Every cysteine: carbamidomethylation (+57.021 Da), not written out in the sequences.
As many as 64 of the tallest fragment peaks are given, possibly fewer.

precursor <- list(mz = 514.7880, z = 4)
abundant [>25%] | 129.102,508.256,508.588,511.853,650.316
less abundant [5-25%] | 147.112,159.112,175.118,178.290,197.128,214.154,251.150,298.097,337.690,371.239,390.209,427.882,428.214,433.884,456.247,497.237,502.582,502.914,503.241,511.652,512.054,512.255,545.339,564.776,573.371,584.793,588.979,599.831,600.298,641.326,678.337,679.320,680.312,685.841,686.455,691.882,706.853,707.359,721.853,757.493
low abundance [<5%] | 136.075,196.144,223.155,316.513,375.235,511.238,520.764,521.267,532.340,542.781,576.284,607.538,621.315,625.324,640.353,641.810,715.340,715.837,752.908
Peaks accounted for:
y1 147.112
y5 573.371
y6 686.455
y7 757.493
y11 2+ 599.831
y13 2+ 691.882
y18 3+ 640.353
b2 251.150
b6 2+ 337.690
b10 2+ 542.781
b12 2+ 650.316
b12 3+ 433.884
b13 2+ 685.841
y1-H2O 129.102
b12-H2O 2+ 641.326
b12-NH3 2+ 641.810
a2 223.155
Peptide: HLSAHKPSPENTALLQGKK
Confidence: firm, 99%
Modified residues: none; Molecular formula: C90H150N28O27; Theoretical neutral mass: 2055.1225 Da; Precursor mass error: +0.2 ppm; Explained intensity: 24%; Cleavages seen: 9 of 18; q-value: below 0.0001; Stretches of unproven order: S3-K6, P7-S8, P9-E10, N11-T12, L15-K18

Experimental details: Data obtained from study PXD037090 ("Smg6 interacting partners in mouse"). organism=Mus musculus. Sample conditions: material: chromatoid body from testis; genotype: control (Smg6 floxed, Ngn3-Cre negative); extract: DDX4 immunoprecipitation (chromatoid body isolation). Peptides were generated by digestion with trypsin. Mass spectrometer LTQ Orbitrap Elite, fragmentation HCD.